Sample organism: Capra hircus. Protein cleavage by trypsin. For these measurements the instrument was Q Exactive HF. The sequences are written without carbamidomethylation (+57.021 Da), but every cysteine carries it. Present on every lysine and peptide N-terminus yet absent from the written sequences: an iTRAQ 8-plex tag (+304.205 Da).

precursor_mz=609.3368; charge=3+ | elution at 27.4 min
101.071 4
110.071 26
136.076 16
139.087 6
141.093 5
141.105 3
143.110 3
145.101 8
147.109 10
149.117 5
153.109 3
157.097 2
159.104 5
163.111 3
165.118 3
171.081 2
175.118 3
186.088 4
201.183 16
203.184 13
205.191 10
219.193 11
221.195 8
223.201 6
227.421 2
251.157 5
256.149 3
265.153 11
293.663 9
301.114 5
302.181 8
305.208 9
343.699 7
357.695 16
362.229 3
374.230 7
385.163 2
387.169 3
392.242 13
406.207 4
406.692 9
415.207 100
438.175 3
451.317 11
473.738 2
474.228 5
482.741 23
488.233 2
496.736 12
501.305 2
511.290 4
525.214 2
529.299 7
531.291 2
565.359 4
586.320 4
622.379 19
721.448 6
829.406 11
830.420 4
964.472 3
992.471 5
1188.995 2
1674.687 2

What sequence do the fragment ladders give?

Converting the precursor at m/z 609.3368 (3+) to neutral mass gives 1824.989 Da.

y series, C-terminal end first, starting from the mass of water plus a proton (19.018):
y1 451.317: +432.299 = K(+304.21)
y2 565.359: +114.042 = N
y3 622.379: +57.020 = G
y4 721.448: +99.069 = V
Step from the final y ion to the whole peptide (MH+): 1104.55 = a gap, left open

b ions: N-terminus first, starting mass one proton (1.007):
b1 392.242: +391.235 = S with the terminal +304.21
b2 529.299: +137.057 = H
b3 586.320: +57.021 = G
b5 829.406: +243.086 = possibly D + Q, or E + N, or G + W (order not shown)
b6 992.471: +163.065 = Y

The complement of y 721.448 lies 113.08 from b 992.471: L/I

Result: SHG<gap 243.086>YLVGNK, incomplete where a mass is shown. Any L could be I.

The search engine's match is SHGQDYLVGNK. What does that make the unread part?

243.086 Da is QD, whose residues add up to 243.086.
Its calculated mass is 1824.994 Da, and the precursor gives 1824.989.

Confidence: 99%
Ions assigned: 101.071: Imm-Q | 110.071: Imm-H | 136.076: Imm-Y | 157.097: internal VG | 186.088: internal GQ | 256.149: b2-H2O 2+ | 265.153: b2 2+ | 293.663: b3 2+ | 301.114: internal GQD | 357.695: b4 2+ | 392.242: b1 | 406.207: b5-H2O 2+ | 406.692: b5-NH3 2+ | 415.207: b5 2+ | 451.317: y1 | 496.736: b6 2+ | 501.305: a2 | 511.290: b2-H2O | 529.299: b2 | 565.359: y2 | 586.320: b3 | 622.379: y3 | 721.448: y4 | 829.406: b5 | 964.472: a6 | 992.471: b6